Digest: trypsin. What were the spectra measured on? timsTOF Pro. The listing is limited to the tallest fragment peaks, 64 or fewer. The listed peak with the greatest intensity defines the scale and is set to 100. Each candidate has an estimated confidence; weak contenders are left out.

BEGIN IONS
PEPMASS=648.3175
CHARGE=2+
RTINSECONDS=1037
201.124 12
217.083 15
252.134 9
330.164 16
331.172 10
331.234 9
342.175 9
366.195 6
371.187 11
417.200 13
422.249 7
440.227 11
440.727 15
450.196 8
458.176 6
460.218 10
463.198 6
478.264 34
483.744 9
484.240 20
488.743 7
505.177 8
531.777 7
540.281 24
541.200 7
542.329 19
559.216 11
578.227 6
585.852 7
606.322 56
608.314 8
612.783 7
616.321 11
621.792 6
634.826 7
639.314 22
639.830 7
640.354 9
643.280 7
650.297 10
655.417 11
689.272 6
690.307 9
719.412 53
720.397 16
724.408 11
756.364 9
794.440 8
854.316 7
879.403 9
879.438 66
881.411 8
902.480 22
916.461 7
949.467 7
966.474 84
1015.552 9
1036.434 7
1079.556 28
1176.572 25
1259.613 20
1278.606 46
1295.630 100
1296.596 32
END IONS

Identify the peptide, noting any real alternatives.
TDLSC(cam)LQM(ox)ALK
ID confidence: secure

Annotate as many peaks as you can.
201.124 = int LS | 217.083 = b2 | 330.164 = b3 | 331.234 = y3 | 417.200 = b4 | 440.227 = y7++ | 460.218 = int LQM(ox)A | 478.264 = y4 | 483.744 = y8++ | 531.777 = y9-NH3++ | 540.281 = y9++ | 542.329 = y5-CH4SO | 559.216 = b5-H2O | 606.322 = y5 | 616.321 = prec-CH4SO++ | 639.314 = prec-H2O++ | 690.307 = b6 | 719.412 = y6 | 879.438 = y7 | 902.480 = y8-CH4SO | 949.467 = y8-NH3 | 966.474 = y8 | 1015.552 = y9-CH4SO | 1036.434 = b9 | 1079.556 = y9 | 1176.572 = y10-H2O | 1295.630 = prec

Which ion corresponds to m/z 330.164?
The peak at m/z 330.164 belongs to b3, i.e. the first 3 residues (TDL), charge 1+.

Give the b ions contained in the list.
b2, b3, b4, b6 and b9.

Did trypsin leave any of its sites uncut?
Count: 0.